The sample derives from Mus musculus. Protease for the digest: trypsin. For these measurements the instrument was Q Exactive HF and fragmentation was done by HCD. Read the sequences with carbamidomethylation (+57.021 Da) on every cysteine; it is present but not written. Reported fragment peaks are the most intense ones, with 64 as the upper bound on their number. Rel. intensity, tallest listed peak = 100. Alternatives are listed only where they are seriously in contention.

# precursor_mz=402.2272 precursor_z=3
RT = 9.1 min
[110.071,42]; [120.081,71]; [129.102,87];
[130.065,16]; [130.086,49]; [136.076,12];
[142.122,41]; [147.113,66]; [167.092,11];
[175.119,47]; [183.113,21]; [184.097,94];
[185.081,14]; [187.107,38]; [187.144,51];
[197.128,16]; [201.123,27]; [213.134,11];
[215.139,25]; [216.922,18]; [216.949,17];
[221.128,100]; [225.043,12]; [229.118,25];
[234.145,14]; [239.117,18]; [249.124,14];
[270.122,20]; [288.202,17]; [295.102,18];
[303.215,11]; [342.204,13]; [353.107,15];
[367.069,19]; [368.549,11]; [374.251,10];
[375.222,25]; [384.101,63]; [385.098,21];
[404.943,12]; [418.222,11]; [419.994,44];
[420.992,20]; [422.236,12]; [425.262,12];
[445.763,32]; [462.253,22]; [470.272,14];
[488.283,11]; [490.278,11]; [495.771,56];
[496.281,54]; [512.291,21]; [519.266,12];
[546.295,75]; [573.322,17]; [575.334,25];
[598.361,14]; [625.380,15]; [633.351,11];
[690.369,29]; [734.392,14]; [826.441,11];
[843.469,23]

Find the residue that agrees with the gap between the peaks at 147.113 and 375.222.
For a gap of 228.109, the match is lysine (K) with succinylation, with residue mass 228.111.

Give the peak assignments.
147.11: y1 +K, 375.22: y2 +K[Succinyl], 573.32: y4 +PT, 843.47: y6 +NR, 422.24: y6++, 495.77: y7++ +F, 546.30: y8++ +T, 215.14: b2 +IT, 129.10: y1-H2O, 130.09: y1-NH3, 826.44: y6-NH3, 197.13: b2-H2O, 187.14: a2, 418.22: internal-FNR, 519.27: internal-TFNR, 120.08: immonium F

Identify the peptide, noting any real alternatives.
ITFNRPTK[Succinyl]K [near certain]

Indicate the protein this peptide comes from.
Enoyl-CoA delta isomerase 3, peroxisomal (Eci3, Q78JN3), residues 75 to 83 (not unique: other genes encoding it, 1).

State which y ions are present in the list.
y1, y2, y4, y6, y7 and y8.